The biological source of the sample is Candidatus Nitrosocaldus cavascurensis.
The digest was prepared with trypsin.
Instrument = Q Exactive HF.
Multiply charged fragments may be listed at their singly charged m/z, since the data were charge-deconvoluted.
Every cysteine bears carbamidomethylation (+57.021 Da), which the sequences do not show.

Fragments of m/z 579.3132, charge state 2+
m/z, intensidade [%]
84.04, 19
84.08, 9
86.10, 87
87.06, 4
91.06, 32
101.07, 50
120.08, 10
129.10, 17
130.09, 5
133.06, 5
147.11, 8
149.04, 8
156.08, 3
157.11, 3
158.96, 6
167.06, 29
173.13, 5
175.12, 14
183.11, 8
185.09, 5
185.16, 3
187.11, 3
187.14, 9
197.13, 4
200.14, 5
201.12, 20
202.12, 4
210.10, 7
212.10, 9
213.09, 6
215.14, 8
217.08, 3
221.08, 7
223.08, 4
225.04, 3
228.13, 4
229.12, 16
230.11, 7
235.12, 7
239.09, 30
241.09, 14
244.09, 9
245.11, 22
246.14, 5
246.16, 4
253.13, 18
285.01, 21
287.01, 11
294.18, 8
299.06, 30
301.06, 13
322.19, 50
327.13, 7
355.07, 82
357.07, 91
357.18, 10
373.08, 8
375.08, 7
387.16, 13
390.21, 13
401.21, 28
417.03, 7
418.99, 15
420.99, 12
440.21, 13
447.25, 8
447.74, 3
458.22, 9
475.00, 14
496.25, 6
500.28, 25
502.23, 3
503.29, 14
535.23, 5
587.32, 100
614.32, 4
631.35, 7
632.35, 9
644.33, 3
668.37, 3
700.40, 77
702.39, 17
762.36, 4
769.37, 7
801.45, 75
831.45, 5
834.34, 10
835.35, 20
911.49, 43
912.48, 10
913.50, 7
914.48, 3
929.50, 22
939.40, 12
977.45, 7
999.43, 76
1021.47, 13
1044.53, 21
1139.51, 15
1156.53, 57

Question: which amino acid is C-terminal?
Glutamate, i.e. E.

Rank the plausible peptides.
LDQTLSVRPE 99%

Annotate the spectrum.
84.04,imm. E-H2O
86.10,imm. L/I
101.07,imm. Q
201.12,a2
229.12,b2
245.11,y2
357.18,b3
401.21,y3
440.21,b4-H2O
458.22,b4
500.28,y4
587.32,y5
700.40,y6
801.45,y7
911.49,y8-H2O
912.48,y8-NH3
929.50,y8
1044.53,y9

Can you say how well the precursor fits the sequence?
Error in ppm: +2.6 (calculated m/z 579.3117).

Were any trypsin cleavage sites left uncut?
Zero missed sites.

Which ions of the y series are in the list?
y2, y3, y4, y5, y6, y7, y8 and y9.